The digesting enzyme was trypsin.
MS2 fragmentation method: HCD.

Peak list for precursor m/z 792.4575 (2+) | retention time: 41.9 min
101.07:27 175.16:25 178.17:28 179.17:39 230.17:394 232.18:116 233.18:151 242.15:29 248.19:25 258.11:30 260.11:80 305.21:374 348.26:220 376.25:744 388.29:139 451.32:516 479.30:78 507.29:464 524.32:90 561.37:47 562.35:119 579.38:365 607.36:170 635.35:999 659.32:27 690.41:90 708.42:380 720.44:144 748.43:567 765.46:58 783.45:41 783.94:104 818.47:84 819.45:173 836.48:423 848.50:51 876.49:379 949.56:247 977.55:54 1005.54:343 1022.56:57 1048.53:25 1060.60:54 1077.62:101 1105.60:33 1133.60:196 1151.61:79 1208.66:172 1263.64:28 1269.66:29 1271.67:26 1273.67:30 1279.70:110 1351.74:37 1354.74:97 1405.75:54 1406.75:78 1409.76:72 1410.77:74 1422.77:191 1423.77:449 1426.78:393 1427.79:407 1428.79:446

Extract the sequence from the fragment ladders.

Neutral mass 1582.900 Da (precursor m/z 792.4575, 2+).

Beginning at water plus a proton (19.018), read the y ions from the C-terminus:
y1 451.32: +432.30 = K(+304.21)
y2 579.38: +128.06 = Q
y3 708.42: +129.04 = E
y4 836.48: +128.06 = Q
y5 949.56: +113.08 = L/I
y6 1077.62: +128.06 = Q
y7 1208.66: +131.04 = M
From the last y ion to the whole peptide (MH+): 375.25 = A with the terminal +304.21

In the b series, reading runs from the N-terminus and begins at a proton (1.007):
b1 376.25: +375.24 = A with the terminal +304.21
b2 507.29: +131.04 = M
b3 635.35: +128.06 = Q
b4 748.43: +113.08 = L/I
b5 876.49: +128.06 = Q
b6 1005.54: +129.05 = E
b7 1133.60: +128.06 = Q
Taking water and the last b ion from MH+ leaves 432.30 = K(+304.21)

The matching peptide is [+304.2071]-AMQIQEQK[+304.2071]; 1582.900 Da is its calculated mass. Caveat: nothing in these steps tells L from I.

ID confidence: 0.99
Ion assignments: {"451.32": "y1", "579.38": "y2", "708.42": "y3", "836.48": "y4", "949.56": "y5", "1077.62": "y6", "1208.66": "y7", "376.25": "b1", "507.29": "b2", "635.35": "b3", "748.43": "b4", "876.49": "b5", "1005.54": "b6", "1133.60": "b7", "561.37": "y2-H2O", "562.35": "y2-NH3", "690.41": "y3-H2O", "818.47": "y4-H2O", "819.45": "y4-NH3", "1060.60": "y6-NH3", "348.26": "a1", "479.30": "a2", "607.36": "a3", "720.44": "a4", "848.50": "a5", "1105.60": "a7", "783.45": "prec-H2O^2", "783.94": "prec-NH3^2", "242.15": "QI internal", "258.11": "QE internal", "260.11": "MQ internal", "101.07": "Q immonium", "305.21": "intact tag"}